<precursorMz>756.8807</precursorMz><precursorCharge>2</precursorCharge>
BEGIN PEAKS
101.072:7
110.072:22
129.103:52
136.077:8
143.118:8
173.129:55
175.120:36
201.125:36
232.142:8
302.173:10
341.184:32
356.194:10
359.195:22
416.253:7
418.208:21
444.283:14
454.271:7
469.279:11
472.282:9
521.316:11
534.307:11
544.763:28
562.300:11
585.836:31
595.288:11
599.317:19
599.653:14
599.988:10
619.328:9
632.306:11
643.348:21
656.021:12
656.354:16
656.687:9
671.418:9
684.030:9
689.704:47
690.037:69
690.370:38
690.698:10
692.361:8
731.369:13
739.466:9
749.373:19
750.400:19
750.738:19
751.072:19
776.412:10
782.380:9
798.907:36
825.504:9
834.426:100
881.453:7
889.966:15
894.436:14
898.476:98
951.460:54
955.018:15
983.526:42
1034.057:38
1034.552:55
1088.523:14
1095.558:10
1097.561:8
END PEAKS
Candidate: [Gln->pyro-Glu]-QVLTHGYVVDGEGR (99%)
PTMs: cyclisation to pyroglutamate on the N-terminus
Calculated mass: 1511.7369 Da
Precursor error: +6.6 ppm
Bond coverage: 9 of 13
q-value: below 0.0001
From protein: Isoleucine--tRNA ligase (ileS, A0A4P6HQX8)
Protein positions: 595-608
Precursor neutral mass: 1511.747 Da
Peak identities:
* 101.072 = imm Q
* 110.072 = imm H
* 136.077 = imm Y
* 175.120 = y1
* 232.142 = y2
* 418.208 = y4
* 534.307 = a5
* 544.763 = y10^2
* 562.300 = b5
* 595.288 = y11^2
* 619.328 = b6
* 632.306 = y6
* 692.361 = y13-H2O^2
* 731.369 = y7
* 782.380 = b7
* 881.453 = b8
* 894.436 = y8
* 951.460 = y9
* 1088.523 = y10
* 1095.558 = b10

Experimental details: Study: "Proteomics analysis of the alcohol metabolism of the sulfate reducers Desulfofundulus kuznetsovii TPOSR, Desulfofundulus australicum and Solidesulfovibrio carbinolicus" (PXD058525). Experimental condition: material: cells; genotype: wild type; treatment: electron donor: ethanol; dose: 20 mM; medium: sulfate basal medium with cobalt and vitamin B12; time: mid-exponential phase. Enzyme used for proteolysis: trypsin. Note that the data were acquired on Orbitrap Exploris 480 with HCD fragmentation.